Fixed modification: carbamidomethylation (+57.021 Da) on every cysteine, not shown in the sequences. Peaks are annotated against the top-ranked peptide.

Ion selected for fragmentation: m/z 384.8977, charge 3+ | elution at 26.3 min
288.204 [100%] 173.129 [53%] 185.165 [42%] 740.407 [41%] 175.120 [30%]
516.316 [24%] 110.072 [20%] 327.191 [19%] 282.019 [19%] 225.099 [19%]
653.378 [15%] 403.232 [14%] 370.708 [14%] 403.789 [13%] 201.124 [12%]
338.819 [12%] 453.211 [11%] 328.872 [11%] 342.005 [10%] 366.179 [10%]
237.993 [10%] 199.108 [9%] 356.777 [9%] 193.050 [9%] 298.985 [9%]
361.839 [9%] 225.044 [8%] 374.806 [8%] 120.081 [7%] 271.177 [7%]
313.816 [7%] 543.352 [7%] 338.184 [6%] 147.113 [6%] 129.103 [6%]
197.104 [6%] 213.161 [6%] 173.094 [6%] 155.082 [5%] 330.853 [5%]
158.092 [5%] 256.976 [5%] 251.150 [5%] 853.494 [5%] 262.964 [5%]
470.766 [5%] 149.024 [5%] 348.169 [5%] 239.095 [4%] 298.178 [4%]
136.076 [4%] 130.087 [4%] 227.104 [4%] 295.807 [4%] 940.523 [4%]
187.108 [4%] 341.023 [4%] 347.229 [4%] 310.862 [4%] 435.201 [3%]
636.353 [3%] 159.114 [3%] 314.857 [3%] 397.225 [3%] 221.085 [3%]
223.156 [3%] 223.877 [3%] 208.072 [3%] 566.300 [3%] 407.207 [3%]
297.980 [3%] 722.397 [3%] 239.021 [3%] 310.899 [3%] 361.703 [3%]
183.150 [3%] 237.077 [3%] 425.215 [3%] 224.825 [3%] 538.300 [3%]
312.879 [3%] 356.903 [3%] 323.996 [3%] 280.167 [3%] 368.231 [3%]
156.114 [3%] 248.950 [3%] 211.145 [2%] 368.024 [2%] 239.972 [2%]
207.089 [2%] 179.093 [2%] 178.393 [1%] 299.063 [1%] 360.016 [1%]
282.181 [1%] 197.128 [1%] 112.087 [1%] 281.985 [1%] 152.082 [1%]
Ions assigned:
* 110.072 = imm. H
* 112.087 = imm. R-NH3
* 158.092 = y1-NH3
* 159.114 = int VS-CO
* 173.129 = int SL-CO
* 175.120 = y1
* 185.165 = a2
* 187.108 = int VS
* 197.104 = int SH-CO
* 201.124 = int SL
* 207.089 = int SH-H2O
* 213.161 = b2
* 223.156 = int HL-CO
* 225.099 = int SH
* 251.150 = int HL
* 271.177 = y2-NH3
* 282.181 = b3-H2O
* 288.204 = y2
* 327.191 = y5(2+)
* 338.184 = int LSH
* 361.703 = y6-H2O(2+)
* 366.179 = int HLD
* 370.708 = y6(2+)
* 403.232 = y3
* 425.215 = int SLSH
* 453.211 = int SHLD
* 470.766 = y8(2+)
* 516.316 = y4
* 636.353 = y5-NH3
* 653.378 = y5
* 722.397 = y6-H2O
* 740.407 = y6
* 853.494 = y7
* 940.523 = y8
Ranked matches:
- LVSLSHLDLR | near certain
Modified residues: none; Calculated mass: 1151.6663 Da; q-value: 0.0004; Precursor neutral mass: 1151.671 Da

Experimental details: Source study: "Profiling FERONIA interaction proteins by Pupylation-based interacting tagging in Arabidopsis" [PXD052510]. The analysed material came from Arabidopsis thaliana. Sample details: strain: Col-0; extract: anti-FLAG immunoprecipitation of pupylated proteins. Digestion: trypsin. MS2 spectra: HCD, acquired on Orbitrap Fusion Lumos.